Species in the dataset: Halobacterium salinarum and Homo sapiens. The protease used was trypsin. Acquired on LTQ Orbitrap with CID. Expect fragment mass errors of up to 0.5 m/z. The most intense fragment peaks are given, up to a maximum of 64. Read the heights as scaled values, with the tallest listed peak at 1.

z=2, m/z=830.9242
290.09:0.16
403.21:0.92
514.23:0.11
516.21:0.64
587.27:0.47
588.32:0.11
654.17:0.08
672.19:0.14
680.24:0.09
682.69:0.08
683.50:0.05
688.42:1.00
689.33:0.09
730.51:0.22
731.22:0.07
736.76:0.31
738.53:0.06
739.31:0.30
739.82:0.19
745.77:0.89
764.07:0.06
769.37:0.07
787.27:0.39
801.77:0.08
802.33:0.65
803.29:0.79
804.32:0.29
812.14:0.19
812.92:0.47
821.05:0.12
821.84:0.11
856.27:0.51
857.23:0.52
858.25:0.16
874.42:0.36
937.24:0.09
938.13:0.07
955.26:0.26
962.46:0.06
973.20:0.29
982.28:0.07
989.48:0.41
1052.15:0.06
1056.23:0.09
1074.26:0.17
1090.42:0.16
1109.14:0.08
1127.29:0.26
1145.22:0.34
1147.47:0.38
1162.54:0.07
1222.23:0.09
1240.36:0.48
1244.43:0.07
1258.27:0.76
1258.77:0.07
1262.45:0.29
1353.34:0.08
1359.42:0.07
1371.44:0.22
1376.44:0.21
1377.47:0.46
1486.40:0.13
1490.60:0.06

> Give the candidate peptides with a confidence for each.
AVLDDGTDSVTAILDR
Confidence: 0.99

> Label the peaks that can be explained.
290.09: y2; 403.21: y3; 514.23: b5; 516.21: y4; 587.27: y5; 588.32: y5+i; 654.17: b7-H2O; 672.19: b7; 680.24: y13-H2O^2; 688.42: y6; 689.33: y6+i; 745.77: y14^2; 787.27: b8 or y7; 856.27: b9-H2O; 874.42: y8; 955.26: b10-H2O; 973.20: b10; 989.48: y9; 1056.23: b11-H2O; 1074.26: b11; 1090.42: y10; 1127.29: b12-H2O; 1145.22: b12; 1147.47: y11; 1244.43: y12-H2O; 1262.45: y12; 1359.42: y13-H2O; 1371.44: b14; 1377.47: y13; 1486.40: b15; 1490.60: y14